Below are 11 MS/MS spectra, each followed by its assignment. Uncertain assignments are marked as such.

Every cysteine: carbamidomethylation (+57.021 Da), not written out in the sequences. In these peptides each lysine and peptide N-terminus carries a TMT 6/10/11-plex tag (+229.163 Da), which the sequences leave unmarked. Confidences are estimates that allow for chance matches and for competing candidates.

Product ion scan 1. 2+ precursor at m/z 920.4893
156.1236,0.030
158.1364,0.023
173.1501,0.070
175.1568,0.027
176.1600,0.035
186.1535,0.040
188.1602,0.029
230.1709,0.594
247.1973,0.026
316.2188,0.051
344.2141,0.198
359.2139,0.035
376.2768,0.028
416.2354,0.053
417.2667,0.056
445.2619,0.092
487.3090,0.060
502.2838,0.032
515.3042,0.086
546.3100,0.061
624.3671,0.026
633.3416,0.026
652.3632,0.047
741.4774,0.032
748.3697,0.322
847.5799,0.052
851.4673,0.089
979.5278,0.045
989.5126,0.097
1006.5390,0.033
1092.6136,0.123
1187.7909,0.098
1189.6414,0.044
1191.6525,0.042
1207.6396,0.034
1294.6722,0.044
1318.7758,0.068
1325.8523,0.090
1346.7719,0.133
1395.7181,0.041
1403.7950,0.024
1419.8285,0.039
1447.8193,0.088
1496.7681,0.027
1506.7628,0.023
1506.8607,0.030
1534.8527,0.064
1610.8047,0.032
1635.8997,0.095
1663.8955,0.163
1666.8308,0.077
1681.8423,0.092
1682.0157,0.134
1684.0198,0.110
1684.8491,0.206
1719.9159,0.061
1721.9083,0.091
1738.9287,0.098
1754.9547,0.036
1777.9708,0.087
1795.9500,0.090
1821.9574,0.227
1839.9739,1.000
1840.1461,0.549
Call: NTTSDLQKTSEGT
Confidence: near certain, 99%
Cleavages seen: 11 of 12
Fragment matches: whole tag (230.1709), a1 (316.2188), b1 (344.2141), a2 (417.2667), b2 (445.2619), b3 (546.3100), b4 (633.3416), b5 (748.3697), y6 (851.4673), y7 (979.5278), b7 (989.5126), y8 (1092.6136), y9 (1207.6396), y10 (1294.6722), a8 (1318.7758), b8 (1346.7719), y11 (1395.7181), a9 (1419.8285), b9 (1447.8193), y12 (1496.7681), a10 (1506.8607), b10 (1534.8527), a11 (1635.8997), b11 (1663.8955), p (1839.9739)

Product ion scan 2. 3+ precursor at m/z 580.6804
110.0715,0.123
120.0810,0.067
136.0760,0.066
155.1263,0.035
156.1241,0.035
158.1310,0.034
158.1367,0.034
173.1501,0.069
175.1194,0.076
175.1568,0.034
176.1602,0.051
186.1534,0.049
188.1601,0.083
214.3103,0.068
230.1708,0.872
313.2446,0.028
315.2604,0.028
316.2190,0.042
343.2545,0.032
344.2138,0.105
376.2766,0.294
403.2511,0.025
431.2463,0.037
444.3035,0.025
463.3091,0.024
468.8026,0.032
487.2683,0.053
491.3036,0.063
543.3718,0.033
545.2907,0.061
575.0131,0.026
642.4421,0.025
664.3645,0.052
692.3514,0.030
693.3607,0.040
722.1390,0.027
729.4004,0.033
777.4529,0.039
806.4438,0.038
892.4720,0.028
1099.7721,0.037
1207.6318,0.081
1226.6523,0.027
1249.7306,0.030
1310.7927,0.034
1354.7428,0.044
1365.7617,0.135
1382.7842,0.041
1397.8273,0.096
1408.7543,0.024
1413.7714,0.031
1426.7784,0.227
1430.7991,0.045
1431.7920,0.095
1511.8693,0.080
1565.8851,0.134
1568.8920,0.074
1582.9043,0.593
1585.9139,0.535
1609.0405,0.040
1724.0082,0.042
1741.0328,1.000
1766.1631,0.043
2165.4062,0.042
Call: NSGGFLSKDK
Confidence: very likely, 90%
Cleavages seen: 7 of 9
Fragment matches: imm F (120.0810), whole tag (230.1708), a1 (316.2190), b1 (344.2138), y1 (376.2766), a2 (403.2511), b2 (431.2463), y2 (491.3036), b4 (545.2907), a5 (664.3645), b5 (692.3514), b7 (892.4720), b8 (1249.7306)

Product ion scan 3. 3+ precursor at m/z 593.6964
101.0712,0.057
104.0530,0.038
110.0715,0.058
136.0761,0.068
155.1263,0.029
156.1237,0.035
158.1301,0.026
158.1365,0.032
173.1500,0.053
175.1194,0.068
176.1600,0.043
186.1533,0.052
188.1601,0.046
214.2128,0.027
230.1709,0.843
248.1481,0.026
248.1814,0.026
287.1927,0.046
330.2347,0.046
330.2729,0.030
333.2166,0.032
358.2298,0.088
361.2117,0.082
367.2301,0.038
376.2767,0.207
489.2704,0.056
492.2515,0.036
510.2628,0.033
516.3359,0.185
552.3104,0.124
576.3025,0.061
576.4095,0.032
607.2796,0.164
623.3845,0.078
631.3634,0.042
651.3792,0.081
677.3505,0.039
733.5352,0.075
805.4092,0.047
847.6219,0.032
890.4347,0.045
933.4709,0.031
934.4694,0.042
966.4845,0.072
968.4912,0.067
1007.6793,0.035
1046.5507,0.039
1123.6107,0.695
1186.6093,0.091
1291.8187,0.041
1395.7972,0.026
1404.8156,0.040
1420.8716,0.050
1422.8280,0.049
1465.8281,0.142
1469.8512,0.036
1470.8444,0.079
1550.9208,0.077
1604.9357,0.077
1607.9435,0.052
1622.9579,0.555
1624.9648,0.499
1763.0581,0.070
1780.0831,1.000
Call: GAMSTQQIKK
Confidence: very likely, 90%
Cleavages seen: 9 of 9
Fragment matches: imm Q (101.0712), imm M (104.0530), whole tag (230.1709), b1 (287.1927), a2 (330.2347), b2 (358.2298), y1 (376.2767), b3 (489.2704), b4 (576.3025), b5 (677.3505), y2 (733.5352), b6 (805.4092), b7 (933.4709), b8 (1046.5507)

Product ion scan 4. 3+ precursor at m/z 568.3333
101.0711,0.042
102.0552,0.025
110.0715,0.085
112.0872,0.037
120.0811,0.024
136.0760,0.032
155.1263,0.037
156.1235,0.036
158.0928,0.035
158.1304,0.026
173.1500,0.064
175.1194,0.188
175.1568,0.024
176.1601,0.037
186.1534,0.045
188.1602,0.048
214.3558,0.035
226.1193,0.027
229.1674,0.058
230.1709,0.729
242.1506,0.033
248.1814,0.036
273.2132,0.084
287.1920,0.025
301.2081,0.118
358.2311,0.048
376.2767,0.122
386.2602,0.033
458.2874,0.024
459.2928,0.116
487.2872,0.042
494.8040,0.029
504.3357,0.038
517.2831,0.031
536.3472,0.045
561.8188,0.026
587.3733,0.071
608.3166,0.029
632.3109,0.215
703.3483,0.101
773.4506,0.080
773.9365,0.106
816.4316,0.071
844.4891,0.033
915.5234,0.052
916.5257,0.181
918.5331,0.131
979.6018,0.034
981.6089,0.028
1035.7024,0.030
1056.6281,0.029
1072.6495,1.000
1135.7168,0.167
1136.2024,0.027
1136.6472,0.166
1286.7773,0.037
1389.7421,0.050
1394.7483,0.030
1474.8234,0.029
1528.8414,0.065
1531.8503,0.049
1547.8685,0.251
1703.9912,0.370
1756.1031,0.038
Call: GTEDALLKNQR
Confidence: very likely, 90%
Cleavages seen: 7 of 10
Fragment matches: imm Q (101.0711), imm E (102.0552), imm R-17 (112.0872), y1-17 (158.0928), y1 (175.1194), whole tag (230.1709), b1 (287.1920), b3 (517.2831), y7^2 (536.3472), b4 (632.3109), b5 (703.3483), b6 (816.4316), b8 (1286.7773)

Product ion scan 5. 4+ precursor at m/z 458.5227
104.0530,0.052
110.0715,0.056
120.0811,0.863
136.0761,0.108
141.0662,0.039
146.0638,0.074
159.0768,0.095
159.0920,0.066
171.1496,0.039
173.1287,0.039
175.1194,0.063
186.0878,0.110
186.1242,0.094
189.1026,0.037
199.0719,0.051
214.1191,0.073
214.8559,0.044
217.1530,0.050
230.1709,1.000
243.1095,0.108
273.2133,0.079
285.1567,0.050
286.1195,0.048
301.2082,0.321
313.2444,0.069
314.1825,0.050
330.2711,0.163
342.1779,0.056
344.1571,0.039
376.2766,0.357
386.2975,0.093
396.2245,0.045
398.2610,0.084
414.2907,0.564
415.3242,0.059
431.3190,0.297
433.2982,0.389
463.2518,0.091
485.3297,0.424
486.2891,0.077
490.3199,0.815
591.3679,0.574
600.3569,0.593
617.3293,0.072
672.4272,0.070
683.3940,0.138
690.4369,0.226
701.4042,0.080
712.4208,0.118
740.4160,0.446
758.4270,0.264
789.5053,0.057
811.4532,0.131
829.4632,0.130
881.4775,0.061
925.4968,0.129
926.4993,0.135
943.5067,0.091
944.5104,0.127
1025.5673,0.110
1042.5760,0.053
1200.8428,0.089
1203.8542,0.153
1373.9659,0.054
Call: AIADTGANVVVTGGK
Confidence: near certain, 99%
Cleavages seen: 14 of 14
Fragment matches: int. TG-18 (141.0662), int. TG (159.0768), int. AN (186.0878), int. NV-28 (186.1242), int. NV (214.1191), y2^2 (217.1530), whole tag (230.1709), int. GAN (243.1095), a1 (273.2133), int. ANV (285.1567), b1 (301.2082), int. GANV (342.1779), int. TGAN (344.1571), y1 (376.2766), a2 (386.2975), b2 (414.2907), y2 (433.2982), b3 (485.3297), y3 (490.3199), y4 (591.3679), b4 (600.3569), y5-18 (672.4272), b5-18 (683.3940), y5 (690.4369), b5 (701.4042), b6-18 (740.4160), b6 (758.4270), y6 (789.5053), b7-18 (811.4532), b7 (829.4632), b8-18 (925.4968), b8-18+i (926.4993), b8 (943.5067), b9 (1042.5760)

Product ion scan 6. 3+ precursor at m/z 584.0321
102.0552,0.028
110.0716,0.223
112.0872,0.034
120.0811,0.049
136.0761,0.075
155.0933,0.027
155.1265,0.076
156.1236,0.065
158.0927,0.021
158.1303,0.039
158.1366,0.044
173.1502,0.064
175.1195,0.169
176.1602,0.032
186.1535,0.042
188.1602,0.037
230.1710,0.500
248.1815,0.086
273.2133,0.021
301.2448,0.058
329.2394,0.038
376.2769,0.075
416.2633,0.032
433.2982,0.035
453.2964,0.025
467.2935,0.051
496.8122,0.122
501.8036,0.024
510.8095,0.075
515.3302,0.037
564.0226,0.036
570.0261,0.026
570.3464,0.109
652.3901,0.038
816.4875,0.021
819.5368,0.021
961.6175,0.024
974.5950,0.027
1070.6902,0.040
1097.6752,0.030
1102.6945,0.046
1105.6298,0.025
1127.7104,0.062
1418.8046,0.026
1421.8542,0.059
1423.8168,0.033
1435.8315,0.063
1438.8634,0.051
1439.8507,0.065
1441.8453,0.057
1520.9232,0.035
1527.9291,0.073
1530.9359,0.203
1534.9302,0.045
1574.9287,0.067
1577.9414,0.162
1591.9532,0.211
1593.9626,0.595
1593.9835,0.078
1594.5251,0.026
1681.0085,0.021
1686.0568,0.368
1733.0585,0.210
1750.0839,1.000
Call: VCKQMIKR
Confidence: very likely, 90%
Cleavages seen: 4 of 7
Fragment matches: imm R-17 (112.0872), y1-17 (158.0927), y1 (175.1195), whole tag (230.1710), a1 (301.2448), b1 (329.2394), b4 (974.5950), b5 (1105.6298), y7 (1421.8542), p (1750.0839)

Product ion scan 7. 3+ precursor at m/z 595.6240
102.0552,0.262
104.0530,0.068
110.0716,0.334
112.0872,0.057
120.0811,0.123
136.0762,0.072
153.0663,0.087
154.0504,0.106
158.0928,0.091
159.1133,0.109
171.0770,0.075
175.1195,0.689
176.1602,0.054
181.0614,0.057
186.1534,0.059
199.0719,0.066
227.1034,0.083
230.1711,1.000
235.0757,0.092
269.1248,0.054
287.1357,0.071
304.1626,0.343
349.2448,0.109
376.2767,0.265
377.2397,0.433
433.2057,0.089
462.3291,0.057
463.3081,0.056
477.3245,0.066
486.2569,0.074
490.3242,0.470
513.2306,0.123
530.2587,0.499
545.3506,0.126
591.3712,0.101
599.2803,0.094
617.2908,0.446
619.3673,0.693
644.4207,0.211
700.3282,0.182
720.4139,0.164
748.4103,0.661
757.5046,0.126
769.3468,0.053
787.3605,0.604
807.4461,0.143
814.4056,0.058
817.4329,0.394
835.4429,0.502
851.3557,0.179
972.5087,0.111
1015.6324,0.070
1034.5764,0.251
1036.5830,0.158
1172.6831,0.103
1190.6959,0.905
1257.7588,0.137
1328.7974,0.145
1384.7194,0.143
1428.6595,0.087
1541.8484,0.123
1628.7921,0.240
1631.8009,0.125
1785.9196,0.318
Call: FLEESVSM(+15.99)SPEER
Confidence: near certain, 99%
Cleavages seen: 11 of 12
Fragment matches: imm E (102.0552), imm M (104.0530), imm R-17 (112.0872), imm F (120.0811), y1-17 (158.0928), y1 (175.1195), int. PE (227.1034), whole tag (230.1711), int. SM(+15.99) (235.0757), y2-17 (287.1357), y2 (304.1626), a1 (349.2448), b1 (377.2397), y3 (433.2057), a2 (462.3291), b2 (490.3242), y4-17 (513.2306), y4 (530.2587), a3 (591.3712), y5-18 (599.2803), y5 (617.2908), b3 (619.3673), y6-64 (700.3282), a4 (720.4139), b4 (748.4103), y7-64 (787.3605), a5 (807.4461), b5-18 (817.4329), b5 (835.4429), y7 (851.3557)

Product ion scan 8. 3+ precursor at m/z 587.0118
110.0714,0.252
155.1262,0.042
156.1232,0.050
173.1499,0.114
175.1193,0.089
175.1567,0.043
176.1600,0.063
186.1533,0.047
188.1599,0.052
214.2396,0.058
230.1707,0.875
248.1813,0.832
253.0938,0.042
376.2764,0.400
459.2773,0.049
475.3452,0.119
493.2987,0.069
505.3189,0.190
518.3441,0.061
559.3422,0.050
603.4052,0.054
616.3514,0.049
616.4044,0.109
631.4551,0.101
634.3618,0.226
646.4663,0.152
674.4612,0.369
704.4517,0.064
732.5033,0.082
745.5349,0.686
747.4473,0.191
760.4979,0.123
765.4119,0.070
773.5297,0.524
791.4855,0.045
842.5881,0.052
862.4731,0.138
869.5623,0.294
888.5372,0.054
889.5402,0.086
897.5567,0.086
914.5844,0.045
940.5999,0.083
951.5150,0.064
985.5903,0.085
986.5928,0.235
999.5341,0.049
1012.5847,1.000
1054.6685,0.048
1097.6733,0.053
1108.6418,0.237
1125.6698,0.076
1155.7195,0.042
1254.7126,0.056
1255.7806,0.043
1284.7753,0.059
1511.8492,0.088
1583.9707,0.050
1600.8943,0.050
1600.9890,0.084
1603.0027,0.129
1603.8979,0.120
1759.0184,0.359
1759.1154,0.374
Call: SVPVATVELEEK
Confidence: very likely, 90%
Cleavages seen: 4 of 11
Fragment matches: whole tag (230.1707), y1 (376.2764), y2 (505.3189), y3-18 (616.3514), y3 (634.3618), y4 (747.4473), b8 (1012.5847), a9 (1097.6733), b9 (1125.6698), b10 (1254.7126), p (1759.0184)

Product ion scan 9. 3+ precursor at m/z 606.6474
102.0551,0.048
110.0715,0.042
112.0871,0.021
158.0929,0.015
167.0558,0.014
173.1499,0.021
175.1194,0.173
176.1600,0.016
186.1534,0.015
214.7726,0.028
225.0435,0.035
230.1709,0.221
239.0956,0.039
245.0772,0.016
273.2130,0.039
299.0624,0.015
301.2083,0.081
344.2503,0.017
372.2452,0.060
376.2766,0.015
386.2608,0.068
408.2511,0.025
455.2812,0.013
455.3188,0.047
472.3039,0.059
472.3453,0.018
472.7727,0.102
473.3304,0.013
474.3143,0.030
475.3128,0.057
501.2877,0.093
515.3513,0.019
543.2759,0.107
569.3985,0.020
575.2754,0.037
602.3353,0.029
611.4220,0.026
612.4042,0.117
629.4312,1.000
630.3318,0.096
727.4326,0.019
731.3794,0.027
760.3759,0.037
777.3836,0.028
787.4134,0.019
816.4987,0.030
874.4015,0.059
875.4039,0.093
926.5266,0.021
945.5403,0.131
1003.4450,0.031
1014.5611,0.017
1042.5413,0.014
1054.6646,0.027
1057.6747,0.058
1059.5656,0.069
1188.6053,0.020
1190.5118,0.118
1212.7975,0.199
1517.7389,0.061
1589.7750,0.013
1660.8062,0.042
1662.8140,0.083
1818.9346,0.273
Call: AAEEEDEADPKR
Confidence: near certain, 99%
Cleavages seen: 9 of 11
Fragment matches: imm E (102.0551), imm R-17 (112.0871), y1-17 (158.0929), y1 (175.1194), whole tag (230.1709), int. ED (245.0772), a1 (273.2130), b1 (301.2083), a2 (344.2503), b2 (372.2452), y5^2 (408.2511), int. PK (455.3188), y6^2 (472.7727), b3 (501.2877), y2-17 (515.3513), a4 (602.3353), y3-18 (611.4220), y3-17 (612.4042), y3 (629.4312), b4 (630.3318), y4-17 (727.4326), b6 (874.4015), y6-18 (926.5266), b7 (1003.4450), y7-17 (1042.5413), y7 (1059.5656), y8 (1188.6053), y11 (1517.7389)

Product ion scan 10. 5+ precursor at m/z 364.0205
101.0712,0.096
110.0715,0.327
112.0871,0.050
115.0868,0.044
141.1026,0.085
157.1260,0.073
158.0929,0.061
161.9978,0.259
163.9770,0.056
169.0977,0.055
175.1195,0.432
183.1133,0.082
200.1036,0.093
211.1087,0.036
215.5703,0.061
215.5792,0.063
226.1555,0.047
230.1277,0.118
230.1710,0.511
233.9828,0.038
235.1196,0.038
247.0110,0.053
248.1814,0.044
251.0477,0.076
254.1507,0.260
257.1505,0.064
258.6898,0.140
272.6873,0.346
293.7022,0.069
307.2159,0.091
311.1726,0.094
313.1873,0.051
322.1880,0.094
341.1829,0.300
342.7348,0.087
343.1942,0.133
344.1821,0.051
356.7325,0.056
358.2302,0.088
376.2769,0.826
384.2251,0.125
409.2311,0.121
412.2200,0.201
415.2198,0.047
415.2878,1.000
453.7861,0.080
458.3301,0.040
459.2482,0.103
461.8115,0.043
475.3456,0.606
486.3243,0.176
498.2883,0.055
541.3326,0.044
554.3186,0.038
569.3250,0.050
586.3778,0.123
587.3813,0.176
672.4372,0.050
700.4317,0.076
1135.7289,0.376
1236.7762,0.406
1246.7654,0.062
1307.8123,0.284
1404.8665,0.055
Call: unidentified

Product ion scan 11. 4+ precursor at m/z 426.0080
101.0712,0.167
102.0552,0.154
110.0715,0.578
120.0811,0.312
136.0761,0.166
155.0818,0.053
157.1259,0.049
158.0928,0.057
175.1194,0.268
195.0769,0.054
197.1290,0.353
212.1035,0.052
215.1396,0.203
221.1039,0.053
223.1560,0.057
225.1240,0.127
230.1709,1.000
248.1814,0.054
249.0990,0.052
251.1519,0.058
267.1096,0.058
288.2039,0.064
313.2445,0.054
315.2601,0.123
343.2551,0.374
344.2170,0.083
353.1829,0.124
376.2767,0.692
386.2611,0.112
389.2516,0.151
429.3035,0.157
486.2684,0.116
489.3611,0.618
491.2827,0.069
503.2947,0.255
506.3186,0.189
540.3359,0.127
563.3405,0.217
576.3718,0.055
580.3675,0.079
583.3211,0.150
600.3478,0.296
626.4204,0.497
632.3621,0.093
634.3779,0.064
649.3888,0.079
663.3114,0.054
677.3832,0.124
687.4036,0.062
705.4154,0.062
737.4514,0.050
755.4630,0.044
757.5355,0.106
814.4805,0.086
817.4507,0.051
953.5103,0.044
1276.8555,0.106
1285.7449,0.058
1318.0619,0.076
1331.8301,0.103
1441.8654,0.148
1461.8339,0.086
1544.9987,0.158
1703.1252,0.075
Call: not identified

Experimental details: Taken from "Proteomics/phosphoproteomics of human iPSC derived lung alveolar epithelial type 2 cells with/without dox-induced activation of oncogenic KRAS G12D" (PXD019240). Sample species: Homo sapiens. Peptides were produced with trypsin as the protease. MS instrument: Q Exactive HF-X. Fragment peaks have been charge-reduced to 1+ wherever their charge could be determined.